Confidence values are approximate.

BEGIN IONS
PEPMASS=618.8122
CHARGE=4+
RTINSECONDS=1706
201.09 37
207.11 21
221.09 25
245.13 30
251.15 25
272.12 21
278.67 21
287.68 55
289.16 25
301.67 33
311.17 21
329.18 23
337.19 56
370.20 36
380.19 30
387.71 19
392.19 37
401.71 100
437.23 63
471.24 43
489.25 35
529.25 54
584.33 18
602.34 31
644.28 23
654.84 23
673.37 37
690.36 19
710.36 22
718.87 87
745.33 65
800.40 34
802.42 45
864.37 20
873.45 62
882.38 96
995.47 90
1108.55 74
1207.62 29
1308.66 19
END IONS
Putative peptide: HIHTLAEAYGATVILHTDHC[+71.0371]AK
Probability: 0.75
Could also be: none of these - 0.25
Explained peaks: [(201.09, "internal AE"), (221.09, "internal YG"), (245.13, "b4++"), (251.15, "b2+"), (272.12, "internal AEA"), (301.67, "b5++"), (329.18, "internal GATV"), (337.19, "b6++"), (392.19, "y3+"), (401.71, "b7++"), (437.23, "b8++"), (471.24, "b4-H2O+"), (489.25, "b4+"), (529.25, "y4+"), (584.33, "b5-H2O+"), (602.34, "b5+"), (644.28, "y5+"), (654.84, "y11++"), (673.37, "b6+"), (690.36, "y12++"), (718.87, "y13++"), (745.33, "y6+"), (800.40, "y14++"), (802.42, "b7+"), (864.37, "y7-H2O+"), (873.45, "b8+"), (882.38, "y7+"), (995.47, "y8+"), (1108.55, "y9+"), (1207.62, "y10+"), (1308.66, "y11+")]

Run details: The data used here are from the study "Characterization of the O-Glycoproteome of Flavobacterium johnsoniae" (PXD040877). The specimen is from Flavobacterium johnsoniae UW101. Sample details: strain: UW101; material: soluble fraction; extract: SDS-PAGE gel bands, trypsin digest. The sample was digested using trypsin. The instrument was Orbitrap Fusion Lumos.